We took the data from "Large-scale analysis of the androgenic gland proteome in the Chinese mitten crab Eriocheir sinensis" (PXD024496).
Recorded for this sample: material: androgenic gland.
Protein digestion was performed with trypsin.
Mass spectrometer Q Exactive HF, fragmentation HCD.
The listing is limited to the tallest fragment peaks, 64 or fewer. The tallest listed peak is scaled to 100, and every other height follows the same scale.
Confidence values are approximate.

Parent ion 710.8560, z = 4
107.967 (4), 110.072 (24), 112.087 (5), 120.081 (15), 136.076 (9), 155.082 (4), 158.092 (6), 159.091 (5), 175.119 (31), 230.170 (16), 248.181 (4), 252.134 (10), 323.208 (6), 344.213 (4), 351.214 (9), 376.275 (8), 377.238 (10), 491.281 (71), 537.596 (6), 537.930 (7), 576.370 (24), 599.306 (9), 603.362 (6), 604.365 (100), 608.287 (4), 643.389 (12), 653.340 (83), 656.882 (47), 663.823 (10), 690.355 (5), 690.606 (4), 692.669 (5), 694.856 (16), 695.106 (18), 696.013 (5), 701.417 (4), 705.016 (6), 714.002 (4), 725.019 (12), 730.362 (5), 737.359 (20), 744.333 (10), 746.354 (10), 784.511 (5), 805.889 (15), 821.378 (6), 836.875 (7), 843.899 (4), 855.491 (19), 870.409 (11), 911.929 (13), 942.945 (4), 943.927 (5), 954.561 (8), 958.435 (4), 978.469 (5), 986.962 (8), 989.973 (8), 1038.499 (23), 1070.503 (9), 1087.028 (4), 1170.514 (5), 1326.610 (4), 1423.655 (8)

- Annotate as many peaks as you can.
  110.072  imm H
112.087  imm R-NH3
120.081  imm F
155.082  int(PG)
158.092  y1-NH3
175.119  y1
230.170  cleaved tag
252.134  int(PPG)
377.238  b1
491.281  b2
537.596  y13 3+
537.930  y13 3+ iso1
576.370  a3
599.306  y10 2+
604.365  b3
653.340  y5
663.823  y11 2+
694.856  prec-CH4SO 4+
695.106  prec-CH4SO 4+ iso1
701.417  b4
714.002  y18 3+
737.359  y12 2+
746.354  y19 3+
805.889  y13 2+
855.491  b6
870.409  y14 2+
911.929  y15-CH4SO 2+
943.927  y15 2+
954.561  b7
1038.499  y18-CH4SO 2+
1070.503  y18 2+

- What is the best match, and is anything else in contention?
  1. (tmt)-FNLPPGVM(ox)EHFETATRDPSFFR, near certain, 99%

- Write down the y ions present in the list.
  y1, y5, y10, y11, y12, y13, y14, y15, y18 and y19.